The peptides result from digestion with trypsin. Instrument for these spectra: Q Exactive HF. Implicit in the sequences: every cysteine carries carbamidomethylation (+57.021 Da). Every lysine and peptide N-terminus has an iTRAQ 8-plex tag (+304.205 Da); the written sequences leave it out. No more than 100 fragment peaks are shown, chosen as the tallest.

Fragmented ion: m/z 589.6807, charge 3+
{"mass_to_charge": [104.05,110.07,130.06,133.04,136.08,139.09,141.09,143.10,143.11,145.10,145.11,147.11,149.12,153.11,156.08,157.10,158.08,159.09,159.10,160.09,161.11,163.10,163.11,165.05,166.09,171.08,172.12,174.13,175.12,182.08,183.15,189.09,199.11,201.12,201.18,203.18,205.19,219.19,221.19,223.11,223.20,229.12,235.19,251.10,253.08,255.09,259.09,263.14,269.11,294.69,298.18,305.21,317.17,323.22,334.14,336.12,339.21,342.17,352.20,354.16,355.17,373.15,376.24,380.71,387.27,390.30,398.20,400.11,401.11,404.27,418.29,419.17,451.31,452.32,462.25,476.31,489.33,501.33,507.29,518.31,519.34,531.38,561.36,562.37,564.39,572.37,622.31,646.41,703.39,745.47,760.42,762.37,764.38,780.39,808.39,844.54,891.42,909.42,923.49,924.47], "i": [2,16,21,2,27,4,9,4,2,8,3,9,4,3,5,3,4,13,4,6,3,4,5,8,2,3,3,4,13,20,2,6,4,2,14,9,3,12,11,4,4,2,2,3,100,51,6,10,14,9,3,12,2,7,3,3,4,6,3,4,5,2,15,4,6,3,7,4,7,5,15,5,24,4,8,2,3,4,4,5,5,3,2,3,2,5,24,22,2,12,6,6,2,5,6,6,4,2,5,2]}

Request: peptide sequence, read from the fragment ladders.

A precursor at m/z 589.6807 with charge 3+ means a neutral mass of 1766.020 Da.

y series from the C-terminal end, starting value H2O + H+ (19.018):
y1 451.31: +432.29 = K(+304.21)
y? 760.42: +309.11 = a gap that this step does not resolve
y? 923.49: +163.07 = Y
Going from the last y ion to the whole peptide (MH+): 843.54 = a gap that this step does not resolve

b series, read from the N-terminus, beginning at a proton (1.007):
b1 418.29: +417.28 = L/I with the terminal +304.21
b2 531.38: +113.09 = L/I
b3 646.41: +115.03 = D
b4 745.47: +99.06 = V
b5 844.54: +99.07 = V

Together the steps give LLDVVY[309.11]K, with each open stretch written as its mass. Each L may be isoleucine.

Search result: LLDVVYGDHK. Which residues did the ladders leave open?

309.11 = GDH (calculated 309.107)
Peptide mass: 1766.019 Da (calculated).

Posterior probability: 99%
Fragment assignments: imm. Y at 136.08, y1 at 451.31, b3 at 646.41, imm. H at 110.07, b1 at 418.29, b4 at 745.47, y2(2+) at 294.69, y5(2+) at 462.25, b5 at 844.54, y4 at 760.42, y5 at 923.49, y4(2+) at 380.71, b2 at 531.38, y3(2+) at 352.20, a1 at 390.30, int(YGD) at 336.12